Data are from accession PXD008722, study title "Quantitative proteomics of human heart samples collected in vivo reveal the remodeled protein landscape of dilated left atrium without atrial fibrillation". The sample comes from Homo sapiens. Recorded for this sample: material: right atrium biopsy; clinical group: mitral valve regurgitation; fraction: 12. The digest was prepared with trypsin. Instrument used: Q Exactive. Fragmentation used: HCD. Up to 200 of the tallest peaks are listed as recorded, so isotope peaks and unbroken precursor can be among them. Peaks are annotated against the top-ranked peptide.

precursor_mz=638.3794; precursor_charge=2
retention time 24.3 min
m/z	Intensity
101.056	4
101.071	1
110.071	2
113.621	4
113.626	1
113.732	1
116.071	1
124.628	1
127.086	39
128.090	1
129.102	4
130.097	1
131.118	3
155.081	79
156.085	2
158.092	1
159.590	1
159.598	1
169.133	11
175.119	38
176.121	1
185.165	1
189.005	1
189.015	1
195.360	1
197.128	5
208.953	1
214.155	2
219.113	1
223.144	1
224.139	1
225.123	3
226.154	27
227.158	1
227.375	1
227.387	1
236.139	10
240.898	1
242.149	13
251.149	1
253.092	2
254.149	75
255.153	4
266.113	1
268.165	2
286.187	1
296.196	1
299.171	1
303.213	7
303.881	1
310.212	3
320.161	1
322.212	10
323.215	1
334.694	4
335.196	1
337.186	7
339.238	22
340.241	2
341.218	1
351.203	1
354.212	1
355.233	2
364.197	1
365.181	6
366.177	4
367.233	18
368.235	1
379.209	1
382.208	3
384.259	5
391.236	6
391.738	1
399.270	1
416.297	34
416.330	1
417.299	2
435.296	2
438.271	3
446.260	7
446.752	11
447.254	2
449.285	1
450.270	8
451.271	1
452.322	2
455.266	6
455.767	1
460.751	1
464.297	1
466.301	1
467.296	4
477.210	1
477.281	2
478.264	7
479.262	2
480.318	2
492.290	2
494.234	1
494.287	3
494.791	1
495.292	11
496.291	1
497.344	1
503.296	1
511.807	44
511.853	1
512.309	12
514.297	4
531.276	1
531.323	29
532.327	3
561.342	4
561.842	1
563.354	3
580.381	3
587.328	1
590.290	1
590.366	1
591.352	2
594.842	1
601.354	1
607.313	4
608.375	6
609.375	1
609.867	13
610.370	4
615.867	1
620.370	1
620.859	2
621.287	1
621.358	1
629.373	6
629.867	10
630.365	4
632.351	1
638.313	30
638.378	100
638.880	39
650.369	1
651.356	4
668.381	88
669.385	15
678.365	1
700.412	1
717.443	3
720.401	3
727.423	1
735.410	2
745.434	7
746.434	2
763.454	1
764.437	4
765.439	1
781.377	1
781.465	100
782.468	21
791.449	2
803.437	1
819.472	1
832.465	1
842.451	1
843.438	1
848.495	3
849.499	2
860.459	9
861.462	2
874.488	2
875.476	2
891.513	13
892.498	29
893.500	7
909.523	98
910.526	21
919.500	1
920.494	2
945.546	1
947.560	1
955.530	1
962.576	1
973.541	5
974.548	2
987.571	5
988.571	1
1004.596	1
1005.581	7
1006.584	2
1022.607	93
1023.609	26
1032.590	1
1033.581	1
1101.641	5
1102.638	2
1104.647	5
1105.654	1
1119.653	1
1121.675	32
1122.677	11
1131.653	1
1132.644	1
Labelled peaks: y1 +R 175.119 | y2 +K 303.213 | y3 +L 416.297 | y4 +D 531.323 | y5 +H 668.381 | y5++ 334.694 | y6 +L 781.465 | y6++ 391.236 | y7 +Q 909.523 | y7++ 455.266 | y8 +L 1022.607 | y8++ 511.807 | y9 +V 1121.675 | y9++ 561.342 | y10++ +P 609.867 | b2 +GP 155.081 | b3 +V 254.149 | b4 +L 367.233 | b5 +Q 495.292 | b6 +L 608.375 | b7 +H 745.434 | b8 +D 860.459 | b9 +L 973.541 | b10 +K 1101.641 | y1-NH3 158.092 | y2-NH3 286.187 | y3-NH3 399.270 | y4-NH3 514.297 | y5-H2O 650.369 | y5-NH3 651.356 | y6-H2O 763.454 | y6-NH3 764.437 | y7-H2O 891.513 | y7-NH3 892.498 | y7-H2O++ 446.260 | y7-NH3++ 446.752 | y8-H2O 1004.596 | y8-NH3 1005.581 | y8-NH3++ 503.296 | y9-NH3 1104.647 | y10-NH3++ 601.354 | b3-H2O 236.139 | b5-H2O 477.281 | b5-NH3 478.264 | b6-H2O 590.366 | b6-NH3 591.352 | b7-H2O 727.423 | b8-H2O 842.451 | b8-NH3 843.438 | b9-H2O 955.530 | a2 127.086 | a3 226.154 | a4 339.238 | a5 467.296 | a6 580.381 | a7 717.443 | a8 832.465 | a9 945.546 | prec-H2O++ 629.373 | prec-NH3++ 629.867 | prec++ 638.378 | int(PV-CO) 169.133 | int(PV) 197.128 | int(LQ-CO) 214.155 | int(LQ) 242.149 | int(LH) 251.149 | int(HD) 253.092 | int(PVL) 310.212 | int(VLQ) 341.218 | int(LQL) 355.233 | int(LHD) 366.177 | int(QLH) 379.209 | int(PVLQ) 438.271 | int(LHDL) 479.262 | int(LQLH) 492.290 | int(QLHD) 494.234 | imm Q 101.071 | imm H 110.071 | a2 13C 128.090 | b2 13C 156.085 | y1 13C 176.121 | a3 13C 227.158 | b3 13C 255.153 | y5++ 13C 335.196 | a4 13C 340.241 | b4 13C 368.235 | y6++ 13C 391.738 | y3 13C 417.299 | y7-NH3++ 13C 447.254 | y7++ 13C 455.767 | b5 13C 496.291 | y8++ 13C 512.309 | y4 13C 532.327 | y9++ 13C 561.842 | b6 13C 609.375 | y10++ 13C 610.370 | prec-NH3++ 13C 630.365 | prec++ 13C 638.880 | y5 13C 669.385 | b7 13C 746.434 | y6-NH3 13C 765.439 | y6 13C 782.468 | b8 13C 861.462 | y7-NH3 13C 893.500 | y7 13C 910.526 | b9 13C 974.548 | y8-NH3 13C 1006.584 | y8 13C 1023.609 | b10 13C 1102.638 | y9-NH3 13C 1105.654 | y9 13C 1122.677
Assignment: GPVLQLHDLKR (very high)
Modified residues: none
Monoisotopic mass: 1274.7459 Da
Precursor error: -1.3 ppm
Matched intensity: 89%
Bonds covered: 10 of 10
Protein's organism: Homo sapiens
Measured neutral mass: 1274.744 Da